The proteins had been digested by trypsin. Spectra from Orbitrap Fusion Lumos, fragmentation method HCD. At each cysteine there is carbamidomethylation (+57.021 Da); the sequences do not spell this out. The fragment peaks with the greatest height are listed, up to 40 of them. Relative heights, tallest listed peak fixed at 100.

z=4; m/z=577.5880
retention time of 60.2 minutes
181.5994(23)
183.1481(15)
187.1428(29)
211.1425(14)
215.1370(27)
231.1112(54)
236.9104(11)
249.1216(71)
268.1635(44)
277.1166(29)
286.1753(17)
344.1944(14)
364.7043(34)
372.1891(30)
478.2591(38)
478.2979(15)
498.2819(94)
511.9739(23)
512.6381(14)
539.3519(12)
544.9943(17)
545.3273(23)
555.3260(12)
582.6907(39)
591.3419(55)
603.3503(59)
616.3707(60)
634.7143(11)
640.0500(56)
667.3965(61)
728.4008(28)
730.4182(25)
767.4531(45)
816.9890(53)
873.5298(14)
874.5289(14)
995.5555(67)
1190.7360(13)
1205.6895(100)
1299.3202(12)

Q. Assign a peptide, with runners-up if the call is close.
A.
1. EFIATLVSIKPLPGLHLTTTR | 99%

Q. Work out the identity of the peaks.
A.
ion	m/z
y11	1205.6895
y9^2+	498.2819
a2	249.1216
y9	995.5555
y12^2+	667.3965
y17^3+	616.3707
y11^2+	603.3503
y18^3+	640.0500
y5	591.3419
y15^2+	816.9890
y14^2+	767.4531
internal LPG	268.1635
y16^3+	582.6907
y4	478.2591
y6^2+	364.7043
b3-H2O	372.1891
b2	277.1166
internal TL-CO	187.1428
y6	728.4008
internal TL	215.1370
y14^3+	511.9739
y20^4+	545.3273
y15^3+	544.9943
internal IAT	286.1753
internal PLPGL	478.2979
internal PL-CO	183.1481
y16^2+	873.5298
internal PL	211.1425